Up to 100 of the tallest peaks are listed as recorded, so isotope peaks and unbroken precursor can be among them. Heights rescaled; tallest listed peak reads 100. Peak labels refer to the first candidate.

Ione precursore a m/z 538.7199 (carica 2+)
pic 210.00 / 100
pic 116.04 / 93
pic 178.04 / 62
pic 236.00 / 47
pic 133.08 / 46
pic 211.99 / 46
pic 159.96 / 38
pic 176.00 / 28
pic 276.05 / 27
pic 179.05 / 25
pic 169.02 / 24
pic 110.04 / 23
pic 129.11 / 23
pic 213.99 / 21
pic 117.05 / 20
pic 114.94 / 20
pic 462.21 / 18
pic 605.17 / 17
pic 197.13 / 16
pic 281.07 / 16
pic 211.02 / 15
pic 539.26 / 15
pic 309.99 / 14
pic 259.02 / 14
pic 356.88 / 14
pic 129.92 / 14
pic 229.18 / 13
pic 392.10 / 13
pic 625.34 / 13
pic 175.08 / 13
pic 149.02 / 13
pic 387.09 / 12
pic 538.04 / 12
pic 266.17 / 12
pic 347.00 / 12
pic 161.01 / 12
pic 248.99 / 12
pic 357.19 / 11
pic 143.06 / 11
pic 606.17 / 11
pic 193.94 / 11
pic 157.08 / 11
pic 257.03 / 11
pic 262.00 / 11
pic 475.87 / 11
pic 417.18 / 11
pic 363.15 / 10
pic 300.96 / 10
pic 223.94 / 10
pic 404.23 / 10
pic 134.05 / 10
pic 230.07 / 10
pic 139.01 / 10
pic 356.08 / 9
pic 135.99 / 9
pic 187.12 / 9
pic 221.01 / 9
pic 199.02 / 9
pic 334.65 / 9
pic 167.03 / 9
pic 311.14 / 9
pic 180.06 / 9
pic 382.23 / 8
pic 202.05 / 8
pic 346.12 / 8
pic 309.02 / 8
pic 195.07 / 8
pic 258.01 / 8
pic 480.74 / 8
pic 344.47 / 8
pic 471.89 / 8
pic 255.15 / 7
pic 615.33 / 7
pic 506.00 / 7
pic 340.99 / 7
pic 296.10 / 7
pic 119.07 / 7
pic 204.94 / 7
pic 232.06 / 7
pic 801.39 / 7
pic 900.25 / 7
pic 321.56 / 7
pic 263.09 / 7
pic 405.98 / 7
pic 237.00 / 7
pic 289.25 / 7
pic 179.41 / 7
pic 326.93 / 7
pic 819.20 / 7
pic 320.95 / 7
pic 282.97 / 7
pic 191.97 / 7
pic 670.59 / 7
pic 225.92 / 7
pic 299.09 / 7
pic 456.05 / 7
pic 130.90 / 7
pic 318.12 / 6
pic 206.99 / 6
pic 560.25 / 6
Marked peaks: y1 +P = 116.04, y2 +C(cam) = 276.05, b2 +VG = 157.08, b3 +G = 213.99, b6 +AC(cam)C(cam) = 605.17, b8 +PV = 801.39, y3-H2O = 357.19, b2-H2O = 139.01, a2 = 129.11, a4 = 257.03
Best match: VGGAC(cam)C(cam)PVC(cam)P (prob. 0.65)

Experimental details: Enzyme: trypsin. The spectra were recorded with HCD fragmentation. The fragment scans are low resolution (about ±0.5 m/z).